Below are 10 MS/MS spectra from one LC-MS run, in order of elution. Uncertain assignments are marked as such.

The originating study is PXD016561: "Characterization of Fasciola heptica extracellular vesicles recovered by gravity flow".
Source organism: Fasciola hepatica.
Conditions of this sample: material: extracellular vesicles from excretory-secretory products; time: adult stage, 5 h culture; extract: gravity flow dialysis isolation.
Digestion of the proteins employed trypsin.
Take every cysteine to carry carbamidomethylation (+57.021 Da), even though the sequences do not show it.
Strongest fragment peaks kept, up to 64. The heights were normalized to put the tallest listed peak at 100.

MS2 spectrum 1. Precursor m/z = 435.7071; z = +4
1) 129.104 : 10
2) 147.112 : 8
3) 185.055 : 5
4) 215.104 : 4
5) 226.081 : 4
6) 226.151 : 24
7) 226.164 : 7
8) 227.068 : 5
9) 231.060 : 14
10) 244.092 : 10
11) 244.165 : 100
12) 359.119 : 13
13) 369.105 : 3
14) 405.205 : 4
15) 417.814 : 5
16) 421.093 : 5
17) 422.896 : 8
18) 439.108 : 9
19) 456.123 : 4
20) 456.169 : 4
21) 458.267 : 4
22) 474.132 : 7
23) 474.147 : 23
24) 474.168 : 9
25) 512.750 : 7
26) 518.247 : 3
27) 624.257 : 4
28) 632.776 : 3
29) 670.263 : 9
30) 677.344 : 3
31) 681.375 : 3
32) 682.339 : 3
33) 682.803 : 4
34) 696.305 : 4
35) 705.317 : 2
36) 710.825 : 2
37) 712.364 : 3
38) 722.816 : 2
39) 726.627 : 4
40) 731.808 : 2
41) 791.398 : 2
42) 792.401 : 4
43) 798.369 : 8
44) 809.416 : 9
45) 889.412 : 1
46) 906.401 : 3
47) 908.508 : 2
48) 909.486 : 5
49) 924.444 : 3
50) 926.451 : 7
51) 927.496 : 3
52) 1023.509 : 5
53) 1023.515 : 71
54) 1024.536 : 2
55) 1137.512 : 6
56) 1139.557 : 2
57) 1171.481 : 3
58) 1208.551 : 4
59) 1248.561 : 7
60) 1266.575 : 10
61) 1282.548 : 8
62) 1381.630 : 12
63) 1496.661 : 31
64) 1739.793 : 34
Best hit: unassigned

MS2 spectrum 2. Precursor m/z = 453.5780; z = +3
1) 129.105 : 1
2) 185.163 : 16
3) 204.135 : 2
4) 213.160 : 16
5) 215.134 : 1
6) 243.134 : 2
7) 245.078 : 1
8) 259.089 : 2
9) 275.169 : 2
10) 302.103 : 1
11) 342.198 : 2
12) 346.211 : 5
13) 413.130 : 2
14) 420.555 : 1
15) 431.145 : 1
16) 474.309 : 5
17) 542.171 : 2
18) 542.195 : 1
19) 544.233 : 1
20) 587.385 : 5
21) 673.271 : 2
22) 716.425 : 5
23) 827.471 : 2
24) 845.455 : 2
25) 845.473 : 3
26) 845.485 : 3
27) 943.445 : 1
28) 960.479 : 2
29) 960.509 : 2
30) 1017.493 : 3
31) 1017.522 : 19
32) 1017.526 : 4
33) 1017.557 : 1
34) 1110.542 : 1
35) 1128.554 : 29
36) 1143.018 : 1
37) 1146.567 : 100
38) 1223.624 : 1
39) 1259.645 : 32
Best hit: no confident match

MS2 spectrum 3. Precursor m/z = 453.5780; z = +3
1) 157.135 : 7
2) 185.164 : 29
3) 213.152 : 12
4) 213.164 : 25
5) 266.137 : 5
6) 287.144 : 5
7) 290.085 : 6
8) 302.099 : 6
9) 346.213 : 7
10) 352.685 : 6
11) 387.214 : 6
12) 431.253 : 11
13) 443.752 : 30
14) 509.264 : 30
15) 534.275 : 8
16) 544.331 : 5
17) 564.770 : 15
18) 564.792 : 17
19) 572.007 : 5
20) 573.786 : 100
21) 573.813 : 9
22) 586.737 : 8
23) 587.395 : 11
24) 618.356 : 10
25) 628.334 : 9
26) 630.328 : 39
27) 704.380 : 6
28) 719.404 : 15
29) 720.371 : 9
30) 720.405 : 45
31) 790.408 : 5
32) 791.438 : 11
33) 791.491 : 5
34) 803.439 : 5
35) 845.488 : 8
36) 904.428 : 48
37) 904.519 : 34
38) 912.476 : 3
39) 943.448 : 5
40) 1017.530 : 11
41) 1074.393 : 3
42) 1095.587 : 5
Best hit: VIEAEMRQINR
Certainty: 75%
Assigned peaks: a2 at 185.164; y8^2 at 509.264; y9-H2O^2 at 564.792; y9^2 at 573.786; y10^2 at 630.328; y8 at 1017.530

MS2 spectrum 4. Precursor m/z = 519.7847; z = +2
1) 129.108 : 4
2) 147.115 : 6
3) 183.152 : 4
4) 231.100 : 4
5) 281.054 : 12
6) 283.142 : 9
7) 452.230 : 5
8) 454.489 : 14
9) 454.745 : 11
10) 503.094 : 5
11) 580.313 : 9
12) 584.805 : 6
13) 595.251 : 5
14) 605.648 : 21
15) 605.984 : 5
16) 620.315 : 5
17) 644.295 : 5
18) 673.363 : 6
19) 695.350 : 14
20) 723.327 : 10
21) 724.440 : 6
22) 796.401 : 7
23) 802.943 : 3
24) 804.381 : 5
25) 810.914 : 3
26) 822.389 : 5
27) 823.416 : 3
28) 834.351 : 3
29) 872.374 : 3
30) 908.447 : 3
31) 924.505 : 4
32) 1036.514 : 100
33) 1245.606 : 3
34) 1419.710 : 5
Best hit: no reliable match

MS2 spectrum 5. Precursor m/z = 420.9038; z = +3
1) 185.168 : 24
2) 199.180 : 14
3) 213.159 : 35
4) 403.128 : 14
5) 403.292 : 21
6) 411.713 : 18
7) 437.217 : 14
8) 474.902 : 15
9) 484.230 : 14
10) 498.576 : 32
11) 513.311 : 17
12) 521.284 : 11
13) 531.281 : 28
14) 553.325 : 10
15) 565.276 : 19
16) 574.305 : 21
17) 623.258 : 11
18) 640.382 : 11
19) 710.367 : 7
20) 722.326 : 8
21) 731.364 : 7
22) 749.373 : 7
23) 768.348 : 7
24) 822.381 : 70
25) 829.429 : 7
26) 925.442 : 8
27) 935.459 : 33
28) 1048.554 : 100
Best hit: LVLITGCDNKK
Certainty: 80%
Assigned peaks: a2 at 185.168; b2 at 213.159; y10^2 at 574.305; y7 at 822.381; y8 at 935.459; y9 at 1048.554

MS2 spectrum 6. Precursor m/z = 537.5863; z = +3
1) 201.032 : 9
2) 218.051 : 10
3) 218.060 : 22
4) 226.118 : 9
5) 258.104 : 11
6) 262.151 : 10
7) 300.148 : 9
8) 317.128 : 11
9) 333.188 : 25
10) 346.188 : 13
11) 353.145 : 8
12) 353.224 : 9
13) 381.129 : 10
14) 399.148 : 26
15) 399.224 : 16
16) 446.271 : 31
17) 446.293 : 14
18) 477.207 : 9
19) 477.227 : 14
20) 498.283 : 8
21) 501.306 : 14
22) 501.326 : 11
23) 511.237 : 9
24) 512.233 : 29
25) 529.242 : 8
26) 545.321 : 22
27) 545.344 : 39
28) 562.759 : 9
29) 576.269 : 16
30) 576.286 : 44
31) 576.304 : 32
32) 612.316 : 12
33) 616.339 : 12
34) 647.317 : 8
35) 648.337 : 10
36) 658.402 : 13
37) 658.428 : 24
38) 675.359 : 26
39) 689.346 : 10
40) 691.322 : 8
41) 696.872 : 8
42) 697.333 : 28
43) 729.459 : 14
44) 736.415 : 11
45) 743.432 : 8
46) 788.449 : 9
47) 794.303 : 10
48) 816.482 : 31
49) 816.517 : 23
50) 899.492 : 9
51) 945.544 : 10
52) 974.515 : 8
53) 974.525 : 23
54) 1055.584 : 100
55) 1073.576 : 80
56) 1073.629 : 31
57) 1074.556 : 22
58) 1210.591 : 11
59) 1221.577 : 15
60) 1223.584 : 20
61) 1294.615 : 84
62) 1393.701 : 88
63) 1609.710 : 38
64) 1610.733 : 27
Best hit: no reliable match

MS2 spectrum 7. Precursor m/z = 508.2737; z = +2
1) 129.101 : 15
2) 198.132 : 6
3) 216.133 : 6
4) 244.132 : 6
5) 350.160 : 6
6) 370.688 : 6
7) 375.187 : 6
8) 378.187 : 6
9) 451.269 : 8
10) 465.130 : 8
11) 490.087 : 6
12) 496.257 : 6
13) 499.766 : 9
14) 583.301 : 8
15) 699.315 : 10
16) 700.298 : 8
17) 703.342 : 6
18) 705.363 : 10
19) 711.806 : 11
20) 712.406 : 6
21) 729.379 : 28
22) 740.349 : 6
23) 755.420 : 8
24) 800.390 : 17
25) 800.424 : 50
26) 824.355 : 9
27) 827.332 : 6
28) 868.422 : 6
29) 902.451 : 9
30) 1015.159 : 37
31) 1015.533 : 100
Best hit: SKAFMLYR
Certainty: 50%
Assigned peaks: b2 at 216.133; y3 at 451.269; precursor-NH3^2 at 499.766; y5 at 729.379; y6 at 800.424; precursor at 1015.533

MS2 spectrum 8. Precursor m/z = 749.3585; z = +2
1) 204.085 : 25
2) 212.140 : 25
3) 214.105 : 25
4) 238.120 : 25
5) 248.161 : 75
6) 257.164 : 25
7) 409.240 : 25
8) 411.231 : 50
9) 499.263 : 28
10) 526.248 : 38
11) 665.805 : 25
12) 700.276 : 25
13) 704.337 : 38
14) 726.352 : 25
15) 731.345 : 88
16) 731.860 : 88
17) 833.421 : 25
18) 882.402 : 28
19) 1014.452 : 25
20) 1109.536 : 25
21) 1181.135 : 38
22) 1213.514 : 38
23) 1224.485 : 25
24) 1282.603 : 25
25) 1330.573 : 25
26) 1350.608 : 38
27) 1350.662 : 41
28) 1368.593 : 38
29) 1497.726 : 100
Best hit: unassigned

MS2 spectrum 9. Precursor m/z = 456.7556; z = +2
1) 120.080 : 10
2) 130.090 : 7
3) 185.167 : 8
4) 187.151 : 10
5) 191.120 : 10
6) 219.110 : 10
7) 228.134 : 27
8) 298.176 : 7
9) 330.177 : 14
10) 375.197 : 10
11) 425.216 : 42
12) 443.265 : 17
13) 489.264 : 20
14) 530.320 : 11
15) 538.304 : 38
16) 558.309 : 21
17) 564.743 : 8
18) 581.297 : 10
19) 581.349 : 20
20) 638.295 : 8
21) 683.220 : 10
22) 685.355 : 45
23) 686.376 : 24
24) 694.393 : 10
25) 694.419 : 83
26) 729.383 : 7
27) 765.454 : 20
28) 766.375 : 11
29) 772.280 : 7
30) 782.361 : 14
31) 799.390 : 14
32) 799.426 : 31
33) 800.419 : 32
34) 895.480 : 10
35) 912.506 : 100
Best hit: no reliable match

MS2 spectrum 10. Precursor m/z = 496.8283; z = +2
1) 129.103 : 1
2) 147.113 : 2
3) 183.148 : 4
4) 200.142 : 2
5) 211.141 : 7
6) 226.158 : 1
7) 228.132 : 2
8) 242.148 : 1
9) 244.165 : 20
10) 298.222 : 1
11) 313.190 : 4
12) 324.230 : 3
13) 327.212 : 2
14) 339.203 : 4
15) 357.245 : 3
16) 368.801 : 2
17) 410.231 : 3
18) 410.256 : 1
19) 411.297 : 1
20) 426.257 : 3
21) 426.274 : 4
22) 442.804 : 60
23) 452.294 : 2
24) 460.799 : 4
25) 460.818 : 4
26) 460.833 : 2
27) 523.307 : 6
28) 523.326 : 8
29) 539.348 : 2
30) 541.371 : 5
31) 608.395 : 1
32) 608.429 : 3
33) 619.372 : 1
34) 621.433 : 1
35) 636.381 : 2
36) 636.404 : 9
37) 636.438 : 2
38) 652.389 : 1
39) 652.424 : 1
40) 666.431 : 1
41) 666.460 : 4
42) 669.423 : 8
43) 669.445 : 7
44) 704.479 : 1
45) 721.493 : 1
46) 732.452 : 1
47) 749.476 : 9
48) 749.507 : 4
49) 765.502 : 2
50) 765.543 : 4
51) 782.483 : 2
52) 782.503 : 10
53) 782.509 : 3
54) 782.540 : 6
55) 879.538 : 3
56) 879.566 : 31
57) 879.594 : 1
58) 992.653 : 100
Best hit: LPLQALIPK
Certainty: 95%
Modified residues: none; Elemental formula: C48H85N11O11; Order not fixed by the main ion series: none
Assigned peaks: y1-H2O at 129.103; y1 at 147.113; a2 at 183.148; b2 at 211.141; y2 at 244.165; int LQA at 313.190; b3 at 324.230; int PLQ at 339.203; y3 at 357.245; int LQAL at 426.274; b4 at 452.294; b5 at 523.326; y5 at 541.371; b6-NH3 at 619.372; b6 at 636.404; y6 at 669.423; b7-NH3 at 732.452; y7-NH3 at 765.502; y7 at 782.509; y8 at 879.566; precursor at 992.653